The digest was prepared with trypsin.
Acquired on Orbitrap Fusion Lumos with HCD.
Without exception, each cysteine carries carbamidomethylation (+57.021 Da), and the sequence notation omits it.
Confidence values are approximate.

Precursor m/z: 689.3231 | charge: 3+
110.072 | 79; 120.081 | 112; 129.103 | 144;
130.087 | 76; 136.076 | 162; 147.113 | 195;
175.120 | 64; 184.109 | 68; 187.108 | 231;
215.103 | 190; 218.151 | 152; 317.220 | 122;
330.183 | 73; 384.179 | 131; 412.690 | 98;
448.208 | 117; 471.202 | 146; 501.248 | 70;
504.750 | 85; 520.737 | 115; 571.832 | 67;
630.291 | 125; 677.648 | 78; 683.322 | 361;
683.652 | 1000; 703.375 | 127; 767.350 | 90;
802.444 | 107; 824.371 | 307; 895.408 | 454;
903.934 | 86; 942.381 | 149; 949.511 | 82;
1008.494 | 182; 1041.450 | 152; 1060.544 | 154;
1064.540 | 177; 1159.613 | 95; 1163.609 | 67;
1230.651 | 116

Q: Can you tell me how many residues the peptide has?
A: 17 residues long.

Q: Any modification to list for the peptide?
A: No modifications to list.

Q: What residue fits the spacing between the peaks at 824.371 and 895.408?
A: The residue mass of alanine (A) is 71.037, which matches the gap of 71.037.

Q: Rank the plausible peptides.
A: QMGDHYLNVLAGHEYYR - confident, 99%

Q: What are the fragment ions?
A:
ion	m/z
immonium H	110.072
immonium Y	136.076
y1+	175.120
y5++	384.179
y6++	412.690
y7++	448.208
b8-H2O++	471.202
y3+	501.248
y8++	504.750
b9-H2O++	520.737
y4+	630.291
precursor-H2O+++	683.322
precursor-NH3+++	683.652
y5+	767.350
y6+	824.371
y7+	895.408
y15++	903.934
b8-NH3+	942.381
y8+	1008.494
b9-NH3+	1041.450
Likely interfering peptide: FSLAQIREDVAK (2+), giving y1+ 147.113, y2+ 218.151, y3+ 317.220, b9+ 1060.544, b10+ 1159.613, b11+ 1230.651